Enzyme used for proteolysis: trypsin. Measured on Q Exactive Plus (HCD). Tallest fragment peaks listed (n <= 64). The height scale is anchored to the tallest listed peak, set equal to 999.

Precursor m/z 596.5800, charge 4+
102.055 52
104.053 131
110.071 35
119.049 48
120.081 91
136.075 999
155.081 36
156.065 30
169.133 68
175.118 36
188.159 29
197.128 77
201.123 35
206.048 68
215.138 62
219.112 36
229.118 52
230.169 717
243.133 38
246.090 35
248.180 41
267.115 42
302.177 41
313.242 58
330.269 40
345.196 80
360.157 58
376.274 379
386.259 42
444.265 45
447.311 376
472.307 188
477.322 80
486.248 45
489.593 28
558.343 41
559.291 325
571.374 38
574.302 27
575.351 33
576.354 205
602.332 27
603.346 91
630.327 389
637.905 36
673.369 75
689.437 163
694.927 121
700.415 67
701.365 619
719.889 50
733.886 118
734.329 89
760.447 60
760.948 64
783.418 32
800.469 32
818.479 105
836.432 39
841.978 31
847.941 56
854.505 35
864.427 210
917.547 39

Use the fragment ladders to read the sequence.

The precursor sits at m/z 596.5800 with charge 4+, so the neutral mass is 2382.291 Da.

y ladder from the C-terminus, baseline water + proton = 19.018:
y1 376.274: +357.256 = K(+229.16)
y2 447.311: +71.037 = A
y3 576.354: +129.043 = E
y4 689.437: +113.083 = L/I
y5 818.479: +129.042 = E
y6 917.547: +99.068 = V
Gap between the last y ion and the whole peptide (MH+): 1465.75 = an unassigned stretch

b ions read from the N-terminal end; the starting point is a proton (1.007):
b1 345.196: +344.189 = D with the terminal +229.16
b2 444.265: +99.069 = V
b3 559.291: +115.026 = D
b4 630.327: +71.036 = A
b5 701.365: +71.038 = A
b6 864.427: +163.062 = Y

Joining the ladders at b 864.427 and y 917.547: 602.33 = an unassigned stretch

Reading, N- to C-terminus: [TMT6plex]-DVDAAY<gap 602.33>VELEAK[TMT6plex] (unresolved stretches are given as masses). L is written for L/I.

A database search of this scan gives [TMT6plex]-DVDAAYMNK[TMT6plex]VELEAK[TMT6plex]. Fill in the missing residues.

602.33 Da is MNK[TMT6plex], whose residues add up to 602.341.
Peptide mass: 2382.307 Da (calculated).

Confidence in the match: 0.99
Assignments: {"imm E": 102.055, "imm M": 104.053, "imm Y": 136.075, "internal-VE-CO": 201.123, "internal-EL-CO": 215.138, "internal-VE": 229.118, "tag ion": 230.169, "internal-EL": 243.133, "internal-MN": 246.090, "b1": 345.196, "y1": 376.274, "b2": 444.265, "y2": 447.311, "internal-NK[TMT6plex]": 472.307, "y3-H2O": 558.343, "b3": 559.291, "internal-NK[TMT6plex]V": 571.374, "y3": 576.354, "a4": 602.332, "internal-MNK[TMT6plex]": 603.346, "b4": 630.327, "y7^2+": 637.905, "a5": 673.369, "y4": 689.437, "y8^2+": 694.927, "internal-NK[TMT6plex]VE": 700.415, "b5": 701.365, "b9^2+": 733.886, "y9^2+": 760.447, "y9^2+ isotope": 760.948, "b10^2+": 783.418, "y5-H2O": 800.469, "y5": 818.479, "a6": 836.432, "y10^2+": 841.978, "b11^2+": 847.941, "b6": 864.427, "y6": 917.547}